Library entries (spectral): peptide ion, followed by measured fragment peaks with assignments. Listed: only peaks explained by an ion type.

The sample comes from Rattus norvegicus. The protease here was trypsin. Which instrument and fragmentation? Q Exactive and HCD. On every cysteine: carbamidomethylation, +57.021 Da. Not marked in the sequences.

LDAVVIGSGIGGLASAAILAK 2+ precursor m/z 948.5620
143.118 22 internal-AV-CO
147.113 10 y1
171.113 23 internal-AV
185.165 11 internal-VI-CO
201.123 7 a2
213.160 13 internal-VI
218.150 11 y2
229.118 33 b2
240.135 11 internal-IGS-H2O
258.145 11 internal-IGS
270.181 16 internal-AVV
286.140 35 internal-DAV
300.155 86 b3
331.234 19 y3
371.229 36 a4
385.207 47 internal-DAVV
399.224 88 b4
444.318 11 y4
470.298 18 a5
498.292 54 b5
515.355 13 y5
611.378 9 b6
673.425 17 y7
744.461 20 y8
794.441 8 b9-H2O
812.451 8 b9
914.570 18 y10
971.588 67 y11
1084.678 14 y12
1141.692 32 y13
1228.721 27 y14
1285.748 100 y15
1398.829 59 y16
1497.896 19 y17
Estimated probability: 99%

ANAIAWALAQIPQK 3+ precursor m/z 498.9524
147.112 4 y1
157.134 15 internal-AI-CO
158.093 4 a2
159.092 20 imm W
169.061 10 b2-NH3
185.128 14 internal-AI
186.087 27 b2
198.124 4 internal-PQ-CO
200.104 13 internal-AQ
226.119 30 internal-PQ
230.129 7 internal-AW-CO
256.165 5 internal-AIA
257.125 19 b3
257.160 4 y2-H2O
258.121 14 internal-AW
258.147 4 y2-NH3
275.172 5 y2
299.171 4 internal-NAI
313.187 9 internal-LAQ
329.159 9 internal-AWA
353.183 5 b4-NH3
355.198 3 y3-NH3
370.208 6 b4
372.224 100 y3
384.224 2 internal-ALAQ
424.217 5 b5-NH3
441.244 6 b5
442.245 6 internal-AIAW
467.262 2 internal-QIPQ
485.306 14 y4
596.338 7 y5-NH3
610.302 4 b6-NH3
613.365 10 y5
627.319 5 b6
667.375 2 y6-NH3
681.333 7 b7-NH3
684.402 34 y6
698.362 8 b7
797.488 14 y7
868.526 10 y8
Estimated probability: 99%

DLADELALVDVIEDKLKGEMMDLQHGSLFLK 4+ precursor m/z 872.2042
147.112 7 y1
157.134 8 internal-LA-CO
185.129 12 internal-LA
187.072 9 internal-AD
201.124 100 a2
229.118 55 b2
243.133 4 internal-EL
245.077 15 internal-DE
260.197 4 y2
298.213 5 internal-LAL
300.155 15 b3
314.170 7 internal-ELA
316.114 15 internal-ADE
328.187 6 internal-LVD
358.160 15 internal-DEL
407.267 5 y3
415.182 10 b4
427.254 6 internal-ELAL
429.197 21 internal-LADE
516.231 4 a5
544.223 13 b5
657.308 7 b6
664.404 9 y6
728.344 6 b7
801.459 14 y7
849.443 5 y22+++
882.471 5 y23+++
912.503 4 y8-NH3
920.163 6 y24+++
929.526 5 y8
943.838 8 y25+++
1042.604 8 y9
1045.546 5 y18++
1110.064 7 y19++
1157.630 6 y10
1166.615 8 y20++
1273.655 20 y22++
1288.678 4 y11
1323.191 9 y23++
1379.730 6 y24++
1415.230 5 y25++
1605.771 9 y14
Estimated probability: 99%